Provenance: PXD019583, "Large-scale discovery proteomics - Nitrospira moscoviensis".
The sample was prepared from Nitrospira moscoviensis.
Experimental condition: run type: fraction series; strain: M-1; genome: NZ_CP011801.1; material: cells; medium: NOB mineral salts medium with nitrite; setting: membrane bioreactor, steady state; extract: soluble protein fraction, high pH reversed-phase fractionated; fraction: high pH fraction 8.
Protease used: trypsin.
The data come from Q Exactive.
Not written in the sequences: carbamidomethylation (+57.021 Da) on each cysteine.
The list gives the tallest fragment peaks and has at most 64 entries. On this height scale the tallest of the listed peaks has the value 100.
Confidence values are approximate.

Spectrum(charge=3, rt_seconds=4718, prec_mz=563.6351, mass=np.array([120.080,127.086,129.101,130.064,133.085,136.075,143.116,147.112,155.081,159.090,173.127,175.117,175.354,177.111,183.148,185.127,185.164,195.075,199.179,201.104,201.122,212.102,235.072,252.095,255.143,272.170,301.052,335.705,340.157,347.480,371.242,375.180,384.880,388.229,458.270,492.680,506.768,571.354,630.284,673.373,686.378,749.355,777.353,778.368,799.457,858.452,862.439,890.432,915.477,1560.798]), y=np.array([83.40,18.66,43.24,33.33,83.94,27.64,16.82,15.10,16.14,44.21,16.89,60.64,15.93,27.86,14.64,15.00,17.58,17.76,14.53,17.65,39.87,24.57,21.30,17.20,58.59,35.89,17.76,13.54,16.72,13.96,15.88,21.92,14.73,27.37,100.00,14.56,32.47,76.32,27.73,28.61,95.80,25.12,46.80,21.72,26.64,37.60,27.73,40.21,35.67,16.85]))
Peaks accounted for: y(1) 175.12, y(2) 272.17, y(3) 371.24, y(4) 458.27, y(5) 571.35, y(6) 686.38, y(7) 799.46, b(5) 630.28, b(6) 777.35, b(7) 890.43, y(2)-NH3 255.14, a(6) 749.36, a(7) 862.44, int IS-CO 173.13, int IS 201.12, immonium F 120.08
Match: MNRPMFLIDISVPR
Chance of being right: 99%
Not ruled out: -
Modified residues: none
Monoisotopic mass: 1687.8902 Da
Mass error: -4.0 ppm
Intensity explained: 49%
Bonds covered: 9 of 13
Source protein: Glutamyl-tRNA reductase (hemA, A0A0K2GC53)
Order not shown by the fragments: M1-M5